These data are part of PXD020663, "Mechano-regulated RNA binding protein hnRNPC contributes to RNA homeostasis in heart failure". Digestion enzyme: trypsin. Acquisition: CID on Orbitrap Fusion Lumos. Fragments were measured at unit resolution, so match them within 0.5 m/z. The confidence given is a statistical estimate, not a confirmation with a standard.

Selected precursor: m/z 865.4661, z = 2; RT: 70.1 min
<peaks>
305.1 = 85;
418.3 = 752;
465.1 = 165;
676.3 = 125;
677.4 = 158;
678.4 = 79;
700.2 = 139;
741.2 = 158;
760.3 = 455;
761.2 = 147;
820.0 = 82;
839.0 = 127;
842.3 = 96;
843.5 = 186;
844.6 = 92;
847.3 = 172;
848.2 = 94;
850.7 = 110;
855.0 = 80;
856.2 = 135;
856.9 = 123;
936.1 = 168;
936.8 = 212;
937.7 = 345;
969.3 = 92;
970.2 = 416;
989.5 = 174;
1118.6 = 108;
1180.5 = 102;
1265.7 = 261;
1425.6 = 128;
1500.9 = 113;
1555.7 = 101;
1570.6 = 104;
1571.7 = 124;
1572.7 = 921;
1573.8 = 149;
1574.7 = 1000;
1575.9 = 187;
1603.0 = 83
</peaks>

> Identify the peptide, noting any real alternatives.
1. [+304.2071]-C[+57.0215]FETQPLYVIR - 99%

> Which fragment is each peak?
760.3 y6, 989.5 y8, 1118.6 y9, 1265.7 y10, 465.1 b1, 741.2 b3, 842.3 b4, 970.2 b5, 1180.5 b7, 1555.7 b10, 1425.6 b9-NH3, 856.2 prec-H2O++, 761.2 y6 iso1

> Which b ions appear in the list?
b1, b3, b4, b5, b7 and b10.

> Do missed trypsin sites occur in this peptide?
Count: 0.

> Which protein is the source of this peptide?
Xin actin-binding repeat-containing protein 2 (XIRP2, A4UGR9), residues 560 to 570.